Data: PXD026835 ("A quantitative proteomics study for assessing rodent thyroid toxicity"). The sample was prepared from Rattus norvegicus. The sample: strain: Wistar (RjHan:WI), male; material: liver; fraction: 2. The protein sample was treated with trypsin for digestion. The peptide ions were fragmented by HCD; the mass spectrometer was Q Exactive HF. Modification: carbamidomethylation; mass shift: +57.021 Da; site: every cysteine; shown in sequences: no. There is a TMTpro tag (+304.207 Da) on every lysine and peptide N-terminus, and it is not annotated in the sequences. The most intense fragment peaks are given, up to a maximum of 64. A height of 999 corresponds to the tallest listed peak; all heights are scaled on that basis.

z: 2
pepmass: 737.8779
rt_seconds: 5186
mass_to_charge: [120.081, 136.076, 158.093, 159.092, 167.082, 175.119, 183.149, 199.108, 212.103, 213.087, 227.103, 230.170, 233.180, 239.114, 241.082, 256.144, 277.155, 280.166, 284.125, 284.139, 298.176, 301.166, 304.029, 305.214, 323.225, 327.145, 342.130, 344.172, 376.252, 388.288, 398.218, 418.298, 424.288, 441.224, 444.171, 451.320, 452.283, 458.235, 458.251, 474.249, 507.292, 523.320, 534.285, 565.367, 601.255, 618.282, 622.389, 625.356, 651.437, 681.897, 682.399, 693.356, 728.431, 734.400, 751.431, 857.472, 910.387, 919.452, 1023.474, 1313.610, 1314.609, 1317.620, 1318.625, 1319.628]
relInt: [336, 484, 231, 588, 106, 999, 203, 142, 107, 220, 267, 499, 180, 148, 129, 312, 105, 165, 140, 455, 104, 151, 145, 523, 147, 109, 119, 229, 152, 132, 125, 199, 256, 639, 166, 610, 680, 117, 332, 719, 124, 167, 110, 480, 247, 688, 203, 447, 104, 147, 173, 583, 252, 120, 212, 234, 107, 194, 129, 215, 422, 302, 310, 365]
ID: FLYECPWR (0.99)
Modifications: only the fixed ones
Matched intensity: 43%
Backbone bonds with an ion: 6 of 7
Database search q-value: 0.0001
Source protein: Pyruvate carboxylase, mitochondrial (Pc, P52873)
Location: 618-625
Taxon: Rattus norvegicus
Residues whose order the peaks leave open: P6-W7
Fragment assignments:
* 175.12 = y1
* 618.28 = y4
* 452.28 = b1
* 441.22 = y3-NH3
* 159.09 = imm(W)
* 305.21 = whole tag
* 136.08 = imm(Y)
* 565.37 = b2
* 120.08 = imm(F)
* 458.25 = y3
* 424.29 = a1
* 728.43 = b3
* 601.26 = y4-NH3
* 857.47 = b4
* 158.09 = y1-NH3
* 344.17 = y2-NH3
* 444.17 = internal-CPW
* 1023.47 = y7
* 910.39 = y6